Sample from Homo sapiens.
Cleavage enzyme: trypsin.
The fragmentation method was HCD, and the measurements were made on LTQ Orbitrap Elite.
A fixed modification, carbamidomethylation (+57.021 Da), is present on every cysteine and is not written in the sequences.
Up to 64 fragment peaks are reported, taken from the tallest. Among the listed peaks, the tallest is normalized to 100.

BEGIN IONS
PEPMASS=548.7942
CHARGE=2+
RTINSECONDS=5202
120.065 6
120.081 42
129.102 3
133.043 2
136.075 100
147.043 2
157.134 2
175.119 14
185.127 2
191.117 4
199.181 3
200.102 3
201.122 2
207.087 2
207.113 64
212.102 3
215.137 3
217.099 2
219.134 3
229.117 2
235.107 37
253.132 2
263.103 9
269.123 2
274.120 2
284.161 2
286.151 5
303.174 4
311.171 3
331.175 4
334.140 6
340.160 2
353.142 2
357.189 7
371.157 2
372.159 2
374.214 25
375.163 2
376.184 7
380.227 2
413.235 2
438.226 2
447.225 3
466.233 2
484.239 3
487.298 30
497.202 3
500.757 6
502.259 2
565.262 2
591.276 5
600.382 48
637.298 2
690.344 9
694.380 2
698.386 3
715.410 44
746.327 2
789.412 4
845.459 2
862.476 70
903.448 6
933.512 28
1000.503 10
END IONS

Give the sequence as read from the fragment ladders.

From precursor m/z 548.7942 and charge 2+, the neutral mass comes to 1095.574 Da.

y series, C-terminal residue first, counted from water plus a proton (19.018):
y1 175.119: +156.101 = R
y2 303.174: +128.055 = Q
y3 374.214: +71.040 = A
y4 487.298: +113.084 = L/I
y5 600.382: +113.084 = L/I
y6 715.410: +115.028 = D
y7 862.476: +147.066 = F
y8 933.512: +71.036 = A
Going from the last y ion to the whole peptide (MH+): 163.07 = Y

Beginning at a proton (1.007), read the b ions from the N-terminus:
b2 235.107: +234.100 = perhaps A + Y, or F + S, or H + P (order unknown)
b4 497.202: +262.095 = perhaps D + F, or M + M (order unknown)

Match: YAFDLIAQR, calculated mass 1095.571 Da. The steps do not tell L from I, so the letters chosen there are not shown by the ladders.

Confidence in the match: 99%
Peak identities:
mz,ion
120.081,immonium F
136.075,immonium Y
157.134,int(IA-CO)
175.119,y1
185.127,int(IA)
200.102,int(AQ)
201.122,int(DL-CO)
207.113,a2
217.099,b2-H2O
229.117,int(DL)
235.107,b2
263.103,int(FD)
286.151,y2-NH3
303.174,y2
334.140,int(AFD)
357.189,y3-NH3
374.214,y3
376.184,int(FDL)
413.235,int(DLIA)
447.225,int(AFDL)
487.298,y4
497.202,b4
600.382,y5
698.386,y6-NH3
715.410,y6
862.476,y7
933.512,y8